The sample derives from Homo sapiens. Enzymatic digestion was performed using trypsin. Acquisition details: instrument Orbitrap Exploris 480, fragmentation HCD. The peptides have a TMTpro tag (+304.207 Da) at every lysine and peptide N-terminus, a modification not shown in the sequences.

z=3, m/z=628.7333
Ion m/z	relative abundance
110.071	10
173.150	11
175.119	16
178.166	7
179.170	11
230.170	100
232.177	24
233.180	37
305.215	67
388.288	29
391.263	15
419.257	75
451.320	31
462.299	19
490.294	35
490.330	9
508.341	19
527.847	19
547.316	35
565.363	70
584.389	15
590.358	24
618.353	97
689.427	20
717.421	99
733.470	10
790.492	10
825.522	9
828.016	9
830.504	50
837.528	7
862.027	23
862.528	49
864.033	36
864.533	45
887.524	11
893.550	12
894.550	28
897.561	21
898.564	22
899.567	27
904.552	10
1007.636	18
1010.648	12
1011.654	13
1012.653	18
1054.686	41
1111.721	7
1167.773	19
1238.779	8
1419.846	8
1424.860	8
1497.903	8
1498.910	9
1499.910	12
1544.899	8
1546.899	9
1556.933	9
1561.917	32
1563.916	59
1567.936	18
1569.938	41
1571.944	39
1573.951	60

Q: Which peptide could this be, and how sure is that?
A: {"NAGAVIGKGGK": 0.99}

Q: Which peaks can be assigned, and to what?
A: b5 717.421, b4 618.353, b1 419.257, y3 565.363, cleaved tag 305.215, b6 830.504, y5 1054.686, b3 547.316, b2 490.294, y1 451.320, a4 590.358, a5 689.427, y6 1167.773, y2 508.341, a2 462.299, y5(2+) 527.847, a1 391.263, y6(2+) 584.389, b7 887.524, y10(2+) 733.470, y2-H2O 490.330

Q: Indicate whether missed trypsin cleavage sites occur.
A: The missed-cleavage count is 1, with no cut after K8.

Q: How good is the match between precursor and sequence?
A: theoretical_mz=628.7331; error=+0.3 ppm.

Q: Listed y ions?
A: y1, y2, y3, y5, y6 and y10.

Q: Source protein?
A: Heterogeneous nuclear ribonucleoprotein K (HNRNPK, P61978), residues 53 to 63.